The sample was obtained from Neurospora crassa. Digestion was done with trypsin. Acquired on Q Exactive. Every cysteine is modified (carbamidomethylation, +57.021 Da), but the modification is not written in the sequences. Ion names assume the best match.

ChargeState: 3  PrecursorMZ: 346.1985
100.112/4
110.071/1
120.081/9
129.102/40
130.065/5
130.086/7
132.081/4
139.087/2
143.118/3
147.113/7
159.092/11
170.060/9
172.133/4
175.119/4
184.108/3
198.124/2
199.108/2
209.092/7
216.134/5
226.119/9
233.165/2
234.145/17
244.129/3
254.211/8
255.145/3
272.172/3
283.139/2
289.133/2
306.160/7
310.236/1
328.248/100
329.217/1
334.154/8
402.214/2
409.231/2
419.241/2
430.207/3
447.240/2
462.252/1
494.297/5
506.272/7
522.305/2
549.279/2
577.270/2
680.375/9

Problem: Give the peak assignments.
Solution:
* 147.113 = y1
* 234.145 = y2
* 494.297 = y4
* 680.375 = y5
* 462.252 = y7++
* 129.102 = y1-H2O
* 130.086 = y1-NH3
* 216.134 = y2-H2O
* 329.217 = a3
* 430.207 = int. DKW
* 447.240 = int. WFL
* 120.081 = Imm-F
* 159.092 = Imm-W

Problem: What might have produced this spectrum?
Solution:
- IDKWFLSK (0.99)

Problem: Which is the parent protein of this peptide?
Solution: Multifunctional protein pyr-3 (pyr-3, Q7S8A6), residues 880 to 887.

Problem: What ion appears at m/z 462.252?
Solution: The peak at m/z 462.252 comes from y7++, that is, the last 7 residues (DKWFLSK), charge 2+.